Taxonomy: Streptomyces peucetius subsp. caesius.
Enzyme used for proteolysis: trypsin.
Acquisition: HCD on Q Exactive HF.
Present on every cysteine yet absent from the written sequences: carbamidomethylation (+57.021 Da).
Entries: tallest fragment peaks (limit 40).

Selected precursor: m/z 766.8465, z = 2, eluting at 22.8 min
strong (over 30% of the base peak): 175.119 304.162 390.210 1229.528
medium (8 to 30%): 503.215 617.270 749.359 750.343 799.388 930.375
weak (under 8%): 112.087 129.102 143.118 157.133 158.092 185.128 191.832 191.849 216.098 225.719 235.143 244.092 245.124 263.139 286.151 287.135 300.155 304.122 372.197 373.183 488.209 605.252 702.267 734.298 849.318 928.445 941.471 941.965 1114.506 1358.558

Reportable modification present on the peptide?
No, there is none to report.

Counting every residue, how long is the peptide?
Number of residues: 13.

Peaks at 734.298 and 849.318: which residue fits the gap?
The spacing of 115.020 matches aspartate (D), whose residue mass is 115.027.

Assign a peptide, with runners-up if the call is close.
IADLDRDEGEDER (confidence 0.99)

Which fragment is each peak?
y1 +R = 175.119, y2 +E = 304.162, y5 +GED = 605.252, y6 +E = 734.298, y7 +D = 849.318, y8 2+ +R = 503.215, y10 2+ +LD = 617.270, b2 +IA = 185.128, b3 +D = 300.155, b7 = 799.388, b8 +E = 928.445, b10 +GE = 1114.506, b11 +D = 1229.528, b12 +E = 1358.558, y1-NH3 = 158.092, y2-H2O = 286.151, y2-NH3 = 287.135, a2 = 157.133, imm(R-NH3) = 112.087

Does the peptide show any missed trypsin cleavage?
The chain stayed uncut after R6, which makes 1.

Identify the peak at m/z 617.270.
Peak at m/z 617.270, assigned y10 2+: the last 10 residues (LDRDEGEDER), charge 2+.

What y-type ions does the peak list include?
y1, y2, y5, y6, y7, y8 and y10.